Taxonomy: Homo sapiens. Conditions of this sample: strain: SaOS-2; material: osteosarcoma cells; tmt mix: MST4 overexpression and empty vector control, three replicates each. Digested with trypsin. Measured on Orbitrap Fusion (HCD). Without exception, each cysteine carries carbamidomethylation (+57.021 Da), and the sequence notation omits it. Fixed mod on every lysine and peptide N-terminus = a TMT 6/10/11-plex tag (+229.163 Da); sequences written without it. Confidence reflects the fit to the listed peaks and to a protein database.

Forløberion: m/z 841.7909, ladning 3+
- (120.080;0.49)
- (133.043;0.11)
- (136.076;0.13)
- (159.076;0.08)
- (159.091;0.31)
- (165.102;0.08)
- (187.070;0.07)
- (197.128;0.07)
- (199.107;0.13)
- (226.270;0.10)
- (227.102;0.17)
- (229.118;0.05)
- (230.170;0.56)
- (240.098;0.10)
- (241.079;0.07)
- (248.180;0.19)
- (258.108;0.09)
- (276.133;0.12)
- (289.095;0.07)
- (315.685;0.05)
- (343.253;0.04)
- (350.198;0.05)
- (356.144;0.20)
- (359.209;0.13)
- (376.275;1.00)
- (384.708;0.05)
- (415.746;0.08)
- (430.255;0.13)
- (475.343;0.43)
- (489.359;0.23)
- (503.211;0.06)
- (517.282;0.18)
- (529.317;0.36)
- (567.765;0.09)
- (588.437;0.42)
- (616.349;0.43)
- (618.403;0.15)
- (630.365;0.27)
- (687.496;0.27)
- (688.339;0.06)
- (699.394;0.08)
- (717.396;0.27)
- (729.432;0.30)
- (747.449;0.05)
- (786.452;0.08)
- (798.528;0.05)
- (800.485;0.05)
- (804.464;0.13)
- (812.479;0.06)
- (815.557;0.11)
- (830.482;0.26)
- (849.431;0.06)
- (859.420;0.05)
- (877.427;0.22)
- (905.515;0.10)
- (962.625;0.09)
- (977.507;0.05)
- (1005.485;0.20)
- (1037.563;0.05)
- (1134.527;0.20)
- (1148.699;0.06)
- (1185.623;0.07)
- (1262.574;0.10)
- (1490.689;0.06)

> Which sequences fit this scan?
- EAVTSCQEQLDAFQVLVK (confidence 0.99)

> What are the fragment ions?
376.275 = y(1)+, 475.343 = y(2)+, 687.496 = y(4)+, 815.557 = y(5)+, 962.625 = y(6)+, 359.209 = b(1)+, 529.317 = b(3)+, 630.365 = b(4)+, 717.396 = b(5)+, 877.427 = b(6)+, 1005.485 = b(7)+, 1134.527 = b(8)+, 1490.689 = b(11)+, 798.528 = y(5)-NH3+, 859.420 = b(6)-H2O+, 849.431 = a(6)+, 159.076 = DA-CO internal, 187.070 = DA internal, 229.118 = LD internal, 240.098 = QE-H2O internal, 258.108 = QE internal, 276.133 = FQ internal, 289.095 = CQ internal, 120.080 = imm. F, 133.043 = imm. C(cam), 230.170 = cleaved tag

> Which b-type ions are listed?
b1, b3, b4, b5, b6, b7, b8 and b11.